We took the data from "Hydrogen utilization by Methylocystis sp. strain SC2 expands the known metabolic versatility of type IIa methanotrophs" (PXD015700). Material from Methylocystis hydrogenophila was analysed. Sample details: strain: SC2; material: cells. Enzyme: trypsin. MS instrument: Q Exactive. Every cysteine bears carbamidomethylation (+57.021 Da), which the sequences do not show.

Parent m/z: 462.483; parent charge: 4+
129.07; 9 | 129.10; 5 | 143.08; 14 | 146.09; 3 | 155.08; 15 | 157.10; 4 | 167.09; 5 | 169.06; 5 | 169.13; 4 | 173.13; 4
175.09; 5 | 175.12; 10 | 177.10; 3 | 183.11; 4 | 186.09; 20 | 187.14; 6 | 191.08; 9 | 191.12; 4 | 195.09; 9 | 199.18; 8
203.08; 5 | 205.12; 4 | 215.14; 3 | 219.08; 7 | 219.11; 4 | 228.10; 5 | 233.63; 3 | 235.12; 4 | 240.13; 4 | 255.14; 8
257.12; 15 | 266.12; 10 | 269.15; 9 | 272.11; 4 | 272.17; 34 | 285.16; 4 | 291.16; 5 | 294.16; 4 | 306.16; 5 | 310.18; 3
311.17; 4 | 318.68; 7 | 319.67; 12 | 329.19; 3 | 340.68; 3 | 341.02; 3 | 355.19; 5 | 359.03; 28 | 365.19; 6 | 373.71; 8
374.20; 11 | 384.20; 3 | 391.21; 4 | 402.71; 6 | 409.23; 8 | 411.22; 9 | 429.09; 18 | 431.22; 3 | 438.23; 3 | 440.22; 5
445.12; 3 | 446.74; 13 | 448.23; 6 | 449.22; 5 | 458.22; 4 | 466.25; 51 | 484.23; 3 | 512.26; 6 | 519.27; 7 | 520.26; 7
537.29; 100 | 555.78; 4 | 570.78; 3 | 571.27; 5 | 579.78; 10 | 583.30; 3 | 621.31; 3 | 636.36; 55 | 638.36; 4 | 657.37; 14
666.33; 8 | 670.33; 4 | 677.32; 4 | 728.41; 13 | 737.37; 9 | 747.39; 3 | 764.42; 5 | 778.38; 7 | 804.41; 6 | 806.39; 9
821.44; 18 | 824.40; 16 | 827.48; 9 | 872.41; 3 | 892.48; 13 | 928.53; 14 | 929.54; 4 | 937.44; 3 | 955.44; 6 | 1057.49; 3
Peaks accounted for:
internal AG 129.07
internal VG-CO 129.10
b2 155.08
internal VG 157.10
internal GH-CO 167.09
internal MA-CO 175.09
y1 175.12
internal GQ 186.09
internal SM-CO 191.08
internal AF-CO 191.12
internal GH 195.09
internal MA 203.08
y3 2+ 205.12
internal SM 219.08
internal AF 219.11
y4 2+ 233.63
internal HP 235.12
y2-NH3 255.14
internal AGQ 257.12
internal GHA 266.12
y5 2+ 269.15
y2 272.17
internal GQV 285.16
internal VGH 294.16
b4 311.17
y6 2+ 318.68
internal VGHA 365.19
y7-NH3 2+ 374.20
internal PVGH 391.21
y8-NH3 2+ 402.71
y3 409.23
y8 2+ 411.22
y9-NH3 2+ 438.23
y9 2+ 446.74
b5 448.23
y4-NH3 449.22
y4 466.25
y10 2+ 512.26
b6 519.27
y5-NH3 520.26
y5 537.29
y11 2+ 555.78
y6 636.36
b7 666.33
b8 737.37
y7-NH3 747.39
y7 764.42
y8-NH3 804.41
b9-H2O 806.39
y8 821.44
b9 824.40
y9 892.48
b10-H2O 937.44
b10 955.44
What it could be:
  GPVGHAFASMAGQVAGHPR (0.99)
PTMs: none
Chemical formula: C80H123N27O22S
Theoretical neutral mass: 1845.9057 Da
Intensity explained: 69%
Cleavages seen: 16 of 18
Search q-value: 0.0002
Precursor neutral mass: 1845.903 Da
Order not shown by the fragments: G1-P2, V3-G4